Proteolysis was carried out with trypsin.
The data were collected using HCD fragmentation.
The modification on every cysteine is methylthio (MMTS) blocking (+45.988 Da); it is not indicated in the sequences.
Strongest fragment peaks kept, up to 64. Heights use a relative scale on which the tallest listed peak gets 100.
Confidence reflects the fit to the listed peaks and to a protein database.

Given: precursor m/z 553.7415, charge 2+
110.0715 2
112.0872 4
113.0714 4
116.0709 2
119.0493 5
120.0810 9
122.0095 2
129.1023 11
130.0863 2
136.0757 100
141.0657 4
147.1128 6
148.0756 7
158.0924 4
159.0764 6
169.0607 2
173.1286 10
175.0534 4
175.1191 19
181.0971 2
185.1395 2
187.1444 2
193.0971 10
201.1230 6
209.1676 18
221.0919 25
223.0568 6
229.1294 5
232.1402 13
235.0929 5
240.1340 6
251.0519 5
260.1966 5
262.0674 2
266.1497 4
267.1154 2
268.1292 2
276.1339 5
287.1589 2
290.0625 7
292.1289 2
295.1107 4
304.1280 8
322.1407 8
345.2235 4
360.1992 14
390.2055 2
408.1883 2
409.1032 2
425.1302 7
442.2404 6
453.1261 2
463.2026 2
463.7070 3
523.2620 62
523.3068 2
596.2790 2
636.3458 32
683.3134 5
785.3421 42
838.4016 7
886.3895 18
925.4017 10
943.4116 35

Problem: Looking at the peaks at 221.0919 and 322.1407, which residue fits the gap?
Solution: They sit 101.0488 apart, and that matches threonine (T) (residue mass 101.0477).

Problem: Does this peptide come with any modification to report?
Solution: No modifications to list.

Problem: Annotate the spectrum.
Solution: y1 at 175.1191, y2 at 232.1402, y3 at 360.1992, y4 at 523.2620, y5 at 636.3458, y6 at 785.3421, y7 at 886.3895, y8 at 943.4116, b2 at 221.0919, b3 at 322.1407, y1-17 at 158.0924, y8-18 at 925.4017, y8-18(2+) at 463.2026, b3-18 at 304.1280, b4-18 at 453.1261, a2 at 193.0971, internal GT-18 at 141.0657, internal GT at 159.0764, internal TC-28 at 223.0568, internal TC at 251.0519, internal YQ at 292.1289, immonium R-17 at 112.0872, immonium Y at 136.0757

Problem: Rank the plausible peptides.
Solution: YGTCIYQGR (prob. 0.99)

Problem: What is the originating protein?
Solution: Neutrophil defensin 3 (DEFA3, P59666, Homo sapiens), residues 80 to 88; it is shared, with other genes numbering 1.

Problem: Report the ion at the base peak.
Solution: m/z 136.0757 represents immonium Y, namely the immonium ion of tyrosine.

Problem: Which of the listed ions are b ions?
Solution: b2 and b3.

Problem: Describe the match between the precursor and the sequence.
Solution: Expected m/z 553.7415; deviation 0.0 ppm.